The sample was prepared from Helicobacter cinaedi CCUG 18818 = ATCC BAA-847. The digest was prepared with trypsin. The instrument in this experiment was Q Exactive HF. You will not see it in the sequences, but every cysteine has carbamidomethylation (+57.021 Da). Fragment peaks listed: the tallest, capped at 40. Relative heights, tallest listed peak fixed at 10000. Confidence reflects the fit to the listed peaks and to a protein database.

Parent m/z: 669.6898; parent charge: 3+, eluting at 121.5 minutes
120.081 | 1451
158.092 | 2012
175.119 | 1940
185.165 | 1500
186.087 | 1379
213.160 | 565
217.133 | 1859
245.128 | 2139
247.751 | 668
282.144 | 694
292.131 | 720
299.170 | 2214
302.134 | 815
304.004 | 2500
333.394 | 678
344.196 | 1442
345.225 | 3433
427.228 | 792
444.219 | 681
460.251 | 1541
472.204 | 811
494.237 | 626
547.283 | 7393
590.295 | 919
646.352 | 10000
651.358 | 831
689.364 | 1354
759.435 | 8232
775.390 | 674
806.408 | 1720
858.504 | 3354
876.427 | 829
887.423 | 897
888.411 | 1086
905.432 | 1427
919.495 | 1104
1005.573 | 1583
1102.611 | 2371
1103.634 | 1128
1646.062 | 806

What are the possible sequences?
NALQYVDTPFVLVSDVAR
Estimated confidence: 0.99

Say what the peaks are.
y1 +R 175.119 | y3 +VA 345.225 | y4 +D 460.251 | y5 +S 547.283 | y6 +V 646.352 | y7 +L 759.435 | y8 +V 858.504 | y9 +F 1005.573 | b2 +NA 186.087 | b3 +L 299.170 | b4 +Q 427.228 | b5 +Y 590.295 | b6 +V 689.364 | b8 +DT 905.432 | b3-NH3 282.144 | b8-H2O 887.423 | b8-NH3 888.411 | a2 158.092 | VL-CO internal 185.165 | VL internal 213.160 | PF-CO internal 217.133 | PF internal 245.128 | QY internal 292.131 | VSD internal 302.134 | PFV internal 344.196 | imm. F 120.081

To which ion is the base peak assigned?
That's y6 at m/z 646.352, in other words the last 6 residues (VSDVAR), charge 1+.

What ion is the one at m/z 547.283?
The peak at m/z 547.283 comes from y5, that is, the last 5 residues (SDVAR), charge 1+.

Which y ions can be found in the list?
y1, y3, y4, y5, y6, y7, y8 and y9.